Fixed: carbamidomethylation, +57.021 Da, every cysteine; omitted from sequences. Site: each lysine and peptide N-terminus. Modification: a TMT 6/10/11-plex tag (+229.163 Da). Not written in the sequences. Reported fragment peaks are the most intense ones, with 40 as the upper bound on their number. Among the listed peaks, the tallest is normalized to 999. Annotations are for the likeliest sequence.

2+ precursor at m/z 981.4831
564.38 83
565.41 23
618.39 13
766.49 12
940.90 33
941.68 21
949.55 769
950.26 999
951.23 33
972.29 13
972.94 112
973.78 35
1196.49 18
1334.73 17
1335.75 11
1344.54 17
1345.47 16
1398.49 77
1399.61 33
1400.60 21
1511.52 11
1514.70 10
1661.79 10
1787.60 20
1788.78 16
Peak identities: 564.38 -> y4, 565.41 -> y4 M+1, 950.26 -> b7, 951.23 -> b7 M+1, 1398.49 -> b11, 1399.61 -> b11 M+1, 1787.60 -> b14, 1788.78 -> b14 M+1
Possible peptides:
* AM(+15.99)GIMNSFVSDIFER [very strong]
PTMs: oxidation on M2
Formula: C83[13C]4H137N20[15N]O26S2
Monoisotopic mass: 1960.9590 Da
Explained intensity: 53%
Bonds covered: 3 of 14
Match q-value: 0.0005
Order taken from the database: A1-S7, F8-D11, I12-E14

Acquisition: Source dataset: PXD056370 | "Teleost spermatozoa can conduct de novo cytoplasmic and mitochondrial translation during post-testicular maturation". The material is from Sparus aurata. Enzyme: trypsin. The fragments were produced by CID. The fragment scans are low resolution (about ±0.5 m/z).